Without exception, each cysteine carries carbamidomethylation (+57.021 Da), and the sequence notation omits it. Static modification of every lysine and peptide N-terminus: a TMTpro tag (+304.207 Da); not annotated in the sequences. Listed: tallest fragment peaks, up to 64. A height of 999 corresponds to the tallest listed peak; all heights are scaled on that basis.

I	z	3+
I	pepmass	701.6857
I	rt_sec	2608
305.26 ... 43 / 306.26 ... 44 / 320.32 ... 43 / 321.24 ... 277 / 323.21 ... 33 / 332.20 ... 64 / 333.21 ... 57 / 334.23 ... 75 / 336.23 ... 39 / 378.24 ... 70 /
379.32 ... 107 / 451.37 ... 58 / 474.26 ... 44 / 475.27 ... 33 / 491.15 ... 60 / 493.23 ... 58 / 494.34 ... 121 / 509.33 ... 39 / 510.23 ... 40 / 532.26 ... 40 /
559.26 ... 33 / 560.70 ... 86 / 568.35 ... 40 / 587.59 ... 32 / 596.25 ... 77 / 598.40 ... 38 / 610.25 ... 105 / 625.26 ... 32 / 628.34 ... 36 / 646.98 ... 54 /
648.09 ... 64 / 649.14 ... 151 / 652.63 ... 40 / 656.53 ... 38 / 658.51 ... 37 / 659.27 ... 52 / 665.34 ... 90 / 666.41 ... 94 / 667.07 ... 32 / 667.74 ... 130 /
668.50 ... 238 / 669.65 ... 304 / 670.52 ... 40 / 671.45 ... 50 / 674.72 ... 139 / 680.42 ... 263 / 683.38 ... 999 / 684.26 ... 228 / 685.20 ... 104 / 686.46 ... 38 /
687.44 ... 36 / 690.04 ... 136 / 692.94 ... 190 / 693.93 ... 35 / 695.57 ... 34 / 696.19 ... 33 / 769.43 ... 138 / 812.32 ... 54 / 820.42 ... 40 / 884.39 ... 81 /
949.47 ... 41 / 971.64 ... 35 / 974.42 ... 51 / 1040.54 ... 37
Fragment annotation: 451.37 is y1 +K, 598.40 is y2 +M[Oxidation], 769.43 is y4 +GN, 884.39 is y5 +D, 1040.54 is y7 +GV, 812.32 is b4, 949.47 is b5 +H, 532.26 is b6++ +N, 560.70 is b7++ +G, 610.25 is b8++ +V, 667.74 is b9++ +D, 666.41 is b3-H2O
Sequences that fit:
1. SYEQHNGVDGNM[Oxidation]K [99%]
PTMs: oxidation on M12
Molecular formula: C76[13C]14H141N21[15N]4O30S
Monoisotopic mass: 2102.0348 Da
Precursor mass error: +0.2 ppm
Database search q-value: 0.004
Species: Homo sapiens
Neutral mass: 2102.035 Da

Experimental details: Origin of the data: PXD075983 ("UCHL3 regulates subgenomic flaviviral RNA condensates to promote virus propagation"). The material is from Homo sapiens. Biotin-labelled proteins captured on streptavidin magnetic beads, eluted by boiling, digested, TMT labelled, peptides fractionated; LC-MS/MS on Q Exactive Orbitrap. Sample details: strain: HEK293; material: streptavidin pulldown of cell lysate; extract: biotinylated proteins (BASU proximity labelling, streptavidin enrichment); mixed conditions: ZIKV sfRNA-BoxB or control RNA motif, Zika virus or mock infection. The digest was prepared with trypsin. Instrument = Q Exactive HF; fragmentation = CID. Fragments were measured at unit resolution, so match them within 0.5 m/z.